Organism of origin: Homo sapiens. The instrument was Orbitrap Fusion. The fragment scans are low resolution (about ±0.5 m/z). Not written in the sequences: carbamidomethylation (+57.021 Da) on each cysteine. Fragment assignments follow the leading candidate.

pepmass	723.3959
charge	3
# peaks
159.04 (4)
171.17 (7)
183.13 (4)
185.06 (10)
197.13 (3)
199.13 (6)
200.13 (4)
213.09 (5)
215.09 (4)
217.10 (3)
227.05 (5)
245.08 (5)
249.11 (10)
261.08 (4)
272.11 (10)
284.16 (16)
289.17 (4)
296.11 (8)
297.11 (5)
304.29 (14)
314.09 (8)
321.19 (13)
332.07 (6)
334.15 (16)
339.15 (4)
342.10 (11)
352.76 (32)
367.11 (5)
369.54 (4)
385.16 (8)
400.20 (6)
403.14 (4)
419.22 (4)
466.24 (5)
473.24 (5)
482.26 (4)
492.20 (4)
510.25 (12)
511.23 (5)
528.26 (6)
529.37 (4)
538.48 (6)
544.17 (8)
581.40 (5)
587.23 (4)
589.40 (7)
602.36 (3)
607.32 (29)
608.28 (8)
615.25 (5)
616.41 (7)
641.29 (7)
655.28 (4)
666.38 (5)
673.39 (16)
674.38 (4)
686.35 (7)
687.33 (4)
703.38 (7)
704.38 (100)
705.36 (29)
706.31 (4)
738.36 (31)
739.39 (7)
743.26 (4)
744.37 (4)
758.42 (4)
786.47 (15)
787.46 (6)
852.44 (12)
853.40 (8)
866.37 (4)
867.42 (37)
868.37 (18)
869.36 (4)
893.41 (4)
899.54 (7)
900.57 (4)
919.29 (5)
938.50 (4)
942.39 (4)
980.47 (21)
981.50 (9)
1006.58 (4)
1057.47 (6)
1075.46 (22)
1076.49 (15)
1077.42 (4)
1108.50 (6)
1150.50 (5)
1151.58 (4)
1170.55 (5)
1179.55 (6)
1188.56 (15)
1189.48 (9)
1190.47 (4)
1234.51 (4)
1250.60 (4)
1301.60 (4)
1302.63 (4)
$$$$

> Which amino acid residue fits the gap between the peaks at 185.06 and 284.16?
The residue mass of valine (V) is 99.07, which matches the gap of 99.10.

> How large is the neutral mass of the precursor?
2167.166 Da, calculated as (m/z − 1.00728) × 3.

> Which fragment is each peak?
{"185.06": "y1+ +R(+10.01)", "284.16": "y2+ +V", "510.25": "y4+ +PE", "607.32": "y5+ +P", "304.29": "y5++", "704.38": "y6+ +P", "352.76": "y6++", "867.42": "y7+ +Y", "980.47": "y8+ +I", "245.08": "b2+ +ED", "332.07": "b3+ +S", "403.14": "b4+ +A", "587.23": "b6+ +PS", "1075.46": "b11+", "1188.56": "b12+ +I", "1301.60": "b13+ +I", "492.20": "y4-H2O+", "686.35": "y6-H2O+", "227.05": "b2-H2O+", "314.09": "b3-H2O+", "385.16": "b4-H2O+", "1057.47": "b11-H2O+", "1170.55": "b12-H2O+", "217.10": "a2+", "511.23": "y4+ M+1", "608.28": "y5+ M+1", "705.36": "y6+ M+1", "868.37": "y7+ M+1", "981.50": "y8+ M+1", "1076.49": "b11+ M+1", "1189.48": "b12+ M+1", "1302.63": "b13+ M+1"}

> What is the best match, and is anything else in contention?
EDSAPSK(+8.01)PVVGIIYPPPEVR(+10.01)
P(correct): 99%

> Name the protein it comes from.
Splicing factor 3A subunit 1 (SF3A1, Q15459), residues 31 to 50.

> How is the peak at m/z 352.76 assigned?
Peak m/z 352.76 -> y6++: the last 6 residues (PPPEVR), charge 2+.